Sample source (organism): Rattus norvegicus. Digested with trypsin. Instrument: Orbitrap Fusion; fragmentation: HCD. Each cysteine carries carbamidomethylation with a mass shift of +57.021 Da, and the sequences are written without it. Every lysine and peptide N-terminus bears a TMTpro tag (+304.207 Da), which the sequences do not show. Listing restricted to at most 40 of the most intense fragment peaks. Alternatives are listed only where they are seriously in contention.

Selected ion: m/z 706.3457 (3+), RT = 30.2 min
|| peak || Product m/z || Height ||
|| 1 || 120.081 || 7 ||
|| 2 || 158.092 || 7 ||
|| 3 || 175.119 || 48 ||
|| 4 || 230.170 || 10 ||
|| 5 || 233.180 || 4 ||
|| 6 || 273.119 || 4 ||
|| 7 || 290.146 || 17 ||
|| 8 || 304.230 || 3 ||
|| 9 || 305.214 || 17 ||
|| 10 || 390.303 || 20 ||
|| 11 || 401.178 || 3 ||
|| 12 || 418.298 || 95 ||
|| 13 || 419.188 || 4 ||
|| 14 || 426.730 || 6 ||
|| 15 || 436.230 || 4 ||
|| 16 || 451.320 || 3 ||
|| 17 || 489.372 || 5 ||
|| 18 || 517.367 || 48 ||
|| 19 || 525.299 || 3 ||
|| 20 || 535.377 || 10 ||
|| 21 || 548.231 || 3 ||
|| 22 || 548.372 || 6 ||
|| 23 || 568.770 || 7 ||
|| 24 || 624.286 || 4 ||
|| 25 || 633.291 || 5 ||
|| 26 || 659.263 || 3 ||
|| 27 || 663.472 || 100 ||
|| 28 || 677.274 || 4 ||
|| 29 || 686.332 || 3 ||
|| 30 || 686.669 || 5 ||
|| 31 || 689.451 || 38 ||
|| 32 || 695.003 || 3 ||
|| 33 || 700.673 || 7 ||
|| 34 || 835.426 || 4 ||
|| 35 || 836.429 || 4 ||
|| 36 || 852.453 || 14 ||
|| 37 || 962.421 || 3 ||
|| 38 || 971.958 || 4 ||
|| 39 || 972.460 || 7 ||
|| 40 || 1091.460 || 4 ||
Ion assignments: 175.119 = y(1) +R; 290.146 = y(2) +D; 419.188 = y(3) +E; 548.231 = y(4) +E; 677.274 = y(5) +E; 568.770 = y(9)++; 633.291 = y(10)++ +E; 852.453 = b(4); 426.730 = b(4)++; 971.958 = b(13)++; 158.092 = y(1)-NH3; 273.119 = y(2)-NH3; 401.178 = y(3)-H2O; 659.263 = y(5)-H2O; 624.286 = y(10)-H2O++; 835.426 = b(4)-NH3; 700.673 = prec-NH3+++; 120.081 = imm F; 305.214 = cleaved tag; 836.429 = b(4)-NH3 isotope; 972.460 = b(13)++ isotope
Call: FREDEGFVREEEDR
Est. probability: 99%
Alternative assignments: -
Mass error: +0.3 ppm | Intensity explained: 33% | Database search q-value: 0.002 | Measured neutral mass: 2116.015 Da | Residues whose order the peaks leave open: F1-D4, G6-R9